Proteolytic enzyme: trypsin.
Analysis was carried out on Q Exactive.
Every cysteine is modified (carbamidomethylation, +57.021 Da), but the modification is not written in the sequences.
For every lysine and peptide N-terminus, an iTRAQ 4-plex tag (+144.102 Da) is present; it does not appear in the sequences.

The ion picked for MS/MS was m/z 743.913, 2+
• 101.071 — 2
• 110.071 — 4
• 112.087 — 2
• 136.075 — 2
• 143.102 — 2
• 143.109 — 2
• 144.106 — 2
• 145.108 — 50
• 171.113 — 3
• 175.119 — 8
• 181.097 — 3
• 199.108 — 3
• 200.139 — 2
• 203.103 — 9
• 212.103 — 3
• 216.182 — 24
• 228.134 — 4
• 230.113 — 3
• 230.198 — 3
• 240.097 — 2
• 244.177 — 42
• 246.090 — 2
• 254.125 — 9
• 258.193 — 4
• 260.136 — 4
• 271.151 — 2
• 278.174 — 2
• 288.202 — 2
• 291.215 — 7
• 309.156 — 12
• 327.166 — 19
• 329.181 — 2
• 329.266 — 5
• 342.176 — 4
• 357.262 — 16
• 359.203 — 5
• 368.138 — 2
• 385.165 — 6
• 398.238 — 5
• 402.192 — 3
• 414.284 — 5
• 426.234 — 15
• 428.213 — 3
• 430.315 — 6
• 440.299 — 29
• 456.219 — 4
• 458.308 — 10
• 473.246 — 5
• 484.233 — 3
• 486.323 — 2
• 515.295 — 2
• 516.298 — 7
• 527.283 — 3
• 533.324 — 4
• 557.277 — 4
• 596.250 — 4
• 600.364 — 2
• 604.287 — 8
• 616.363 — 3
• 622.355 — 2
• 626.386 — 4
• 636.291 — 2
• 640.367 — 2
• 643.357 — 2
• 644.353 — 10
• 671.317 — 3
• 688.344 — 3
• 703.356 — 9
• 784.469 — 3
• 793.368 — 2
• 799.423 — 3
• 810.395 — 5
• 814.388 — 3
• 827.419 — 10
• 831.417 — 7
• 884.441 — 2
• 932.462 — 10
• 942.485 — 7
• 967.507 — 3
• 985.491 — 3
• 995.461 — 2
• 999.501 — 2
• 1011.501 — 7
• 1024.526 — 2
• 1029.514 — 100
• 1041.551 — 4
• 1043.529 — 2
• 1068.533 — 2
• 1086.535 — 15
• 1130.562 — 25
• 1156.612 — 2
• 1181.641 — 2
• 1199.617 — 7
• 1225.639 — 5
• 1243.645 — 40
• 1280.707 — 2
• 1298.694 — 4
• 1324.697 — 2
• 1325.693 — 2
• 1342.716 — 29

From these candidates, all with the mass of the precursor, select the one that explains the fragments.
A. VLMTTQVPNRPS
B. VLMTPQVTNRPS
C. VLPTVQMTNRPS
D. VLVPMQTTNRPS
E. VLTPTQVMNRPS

Choice E (VLTPTQVMNRPS). b and y ions matched to peaks: 7 for A, 7 for B, 8 for C, 7 for D and 14 for E.

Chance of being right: 99%
Peaks accounted for: 1029.51 (y9), 145.11 (whole tag), 244.18 (b1), 1243.65 (y11), 440.30 (b3-H2O), 1130.56 (y10), 216.18 (a1), 327.17 (int PTQ), 357.26 (b2), 426.23 (int PTQV), 309.16 (int PTQ-H2O), 932.46 (y8), 458.31 (b3), 203.10 (y2), 703.36 (y6), 604.29 (y5), 1011.50 (y9-H2O), 831.42 (y7), 430.32 (a3), 359.20 (y3), 473.25 (y4), 329.27 (a2), 1225.64 (y11-H2O), 456.22 (y4-NH3), 342.18 (y3-NH3), 557.28 (y10-NH3²⁺), 228.13 (int QV), 428.21 (int TPTQ), 171.11 (int TP-CO), 199.11 (int TP), 212.10 (int TQ-H2O), 402.19 (int MNR), 181.10 (int TP-H2O), 671.32 (int PTQVMN), 814.39 (y7-NH3), 784.47 (b6), 230.11 (int TQ), 101.07 (Q immonium), 246.09 (int MN), 271.15 (int NR), 200.14 (int QV-CO), 329.18 (int TQV), 112.09 (R-NH3 immonium)